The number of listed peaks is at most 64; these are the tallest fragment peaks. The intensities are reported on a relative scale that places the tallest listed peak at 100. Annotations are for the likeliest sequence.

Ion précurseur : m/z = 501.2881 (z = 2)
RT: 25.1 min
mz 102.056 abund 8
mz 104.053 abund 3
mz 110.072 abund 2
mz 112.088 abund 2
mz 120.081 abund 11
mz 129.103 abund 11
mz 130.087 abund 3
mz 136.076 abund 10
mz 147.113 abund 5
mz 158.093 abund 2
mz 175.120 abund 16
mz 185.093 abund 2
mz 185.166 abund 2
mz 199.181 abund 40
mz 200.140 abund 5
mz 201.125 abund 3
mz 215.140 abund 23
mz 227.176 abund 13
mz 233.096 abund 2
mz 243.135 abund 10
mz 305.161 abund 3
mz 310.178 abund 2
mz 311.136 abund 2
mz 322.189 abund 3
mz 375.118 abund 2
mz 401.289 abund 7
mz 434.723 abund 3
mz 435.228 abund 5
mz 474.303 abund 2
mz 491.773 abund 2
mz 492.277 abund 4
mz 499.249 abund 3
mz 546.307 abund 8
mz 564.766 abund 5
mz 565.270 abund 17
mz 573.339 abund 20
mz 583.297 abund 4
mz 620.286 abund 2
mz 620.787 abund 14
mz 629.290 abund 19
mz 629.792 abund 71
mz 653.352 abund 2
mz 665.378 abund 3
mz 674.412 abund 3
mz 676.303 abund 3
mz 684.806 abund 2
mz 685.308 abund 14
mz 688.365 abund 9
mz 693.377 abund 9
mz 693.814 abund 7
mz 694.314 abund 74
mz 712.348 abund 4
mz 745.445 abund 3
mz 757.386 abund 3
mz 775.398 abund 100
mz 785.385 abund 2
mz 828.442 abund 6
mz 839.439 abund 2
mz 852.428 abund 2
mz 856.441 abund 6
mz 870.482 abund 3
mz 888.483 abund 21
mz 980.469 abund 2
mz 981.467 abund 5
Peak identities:
112.088 → imm(R-NH3)
158.093 → y1-NH3
175.120 → y1
199.181 → a2
227.176 → b2
375.118 → int. SDGD
401.289 → y3
492.277 → prec-H2O^2
573.339 → y5
688.365 → y6
757.386 → y7-H2O
775.398 → y7
888.483 → y8
Candidates:
1. ILSDGDILR, probability 99%
Monoisotopic mass: 1000.5553 Da; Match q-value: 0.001; Protein match: Conserved hypothetical archaeal protein with 2 CBS domains (MMP0407, Q6M064); Residues: 123-131; Species: Methanococcus maripaludis; Neutral mass: 1000.562 Da

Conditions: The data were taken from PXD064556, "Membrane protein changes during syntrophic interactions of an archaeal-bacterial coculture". Organisms in this study: Nitratidesulfovibrio vulgaris str. Hildenborough and Methanococcus maripaludis S2. Sample details: material: whole cells; medium: CCMA medium, anaerobic, 37 °C; time: stationary phase. Peptides were generated by digestion with trypsin. Peptides were fragmented with HCD and the spectra were recorded on Orbitrap Exploris 480.